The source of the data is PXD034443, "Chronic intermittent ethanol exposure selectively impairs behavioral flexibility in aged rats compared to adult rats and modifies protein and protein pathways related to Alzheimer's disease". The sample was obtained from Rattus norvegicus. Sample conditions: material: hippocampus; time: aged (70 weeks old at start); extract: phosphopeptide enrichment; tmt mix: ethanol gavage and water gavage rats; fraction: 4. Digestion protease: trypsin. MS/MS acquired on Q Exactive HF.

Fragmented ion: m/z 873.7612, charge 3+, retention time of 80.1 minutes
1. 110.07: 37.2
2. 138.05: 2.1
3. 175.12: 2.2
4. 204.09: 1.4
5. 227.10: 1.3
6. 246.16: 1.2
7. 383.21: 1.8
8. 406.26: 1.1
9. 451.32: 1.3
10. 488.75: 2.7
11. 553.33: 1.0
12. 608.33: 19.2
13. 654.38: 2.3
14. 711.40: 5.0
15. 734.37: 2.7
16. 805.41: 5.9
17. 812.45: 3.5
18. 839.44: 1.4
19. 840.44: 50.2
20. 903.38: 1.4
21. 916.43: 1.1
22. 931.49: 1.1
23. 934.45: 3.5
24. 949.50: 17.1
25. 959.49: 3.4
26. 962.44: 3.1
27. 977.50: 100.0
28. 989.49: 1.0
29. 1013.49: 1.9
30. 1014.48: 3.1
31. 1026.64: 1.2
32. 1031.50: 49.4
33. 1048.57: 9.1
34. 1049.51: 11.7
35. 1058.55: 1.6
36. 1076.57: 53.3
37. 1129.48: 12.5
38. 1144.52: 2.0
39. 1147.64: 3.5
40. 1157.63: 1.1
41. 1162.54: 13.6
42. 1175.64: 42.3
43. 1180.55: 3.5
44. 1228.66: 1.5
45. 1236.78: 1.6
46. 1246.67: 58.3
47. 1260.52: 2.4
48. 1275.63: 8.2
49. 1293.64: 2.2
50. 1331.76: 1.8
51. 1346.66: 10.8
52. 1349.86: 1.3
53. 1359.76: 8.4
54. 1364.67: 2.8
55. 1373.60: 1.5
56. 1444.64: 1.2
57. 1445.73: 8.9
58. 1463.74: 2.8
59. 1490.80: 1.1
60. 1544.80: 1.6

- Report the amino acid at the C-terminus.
  R, arginine.

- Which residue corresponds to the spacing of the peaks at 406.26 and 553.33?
  For a gap of 147.07, the match is phenylalanine (F), with residue mass 147.07.

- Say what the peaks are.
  [(175.12, "y1+"), (246.16, "y2+"), (383.21, "y3+"), (608.33, "y5+"), (903.38, "y8+"), (1129.48, "y10+"), (1260.52, "y11+"), (1373.60, "y12+"), (1444.64, "y13+"), (406.26, "b1+"), (553.33, "b2+"), (654.38, "b3+"), (711.40, "b4+"), (840.44, "b5+"), (977.50, "b6+"), (1076.57, "b7+"), (1175.64, "b8+"), (1246.67, "b9+"), (1359.76, "b10+"), (1490.80, "b11+"), (734.37, "y7-H3PO4+"), (805.41, "y8-H3PO4+"), (934.45, "y9-H3PO4+"), (1031.50, "y10-H3PO4+"), (1162.54, "y11-H3PO4+"), (1275.63, "y12-H3PO4+"), (1346.66, "y13-H3PO4+"), (1445.73, "y14-H3PO4+"), (1544.80, "y15-H3PO4+"), (959.49, "b6-H2O+"), (1058.55, "b7-H2O+"), (1157.63, "b8-H2O+"), (1228.66, "b9-H2O+"), (812.45, "a5+"), (949.50, "a6+"), (1048.57, "a7+"), (1147.64, "a8+"), (1331.76, "a10+"), (227.10, "internal-PE"), (110.07, "imm H")]

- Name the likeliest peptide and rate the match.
  (tmtpro)-TFTGEHVVALMPEAGS(ph)PQHAR 0.99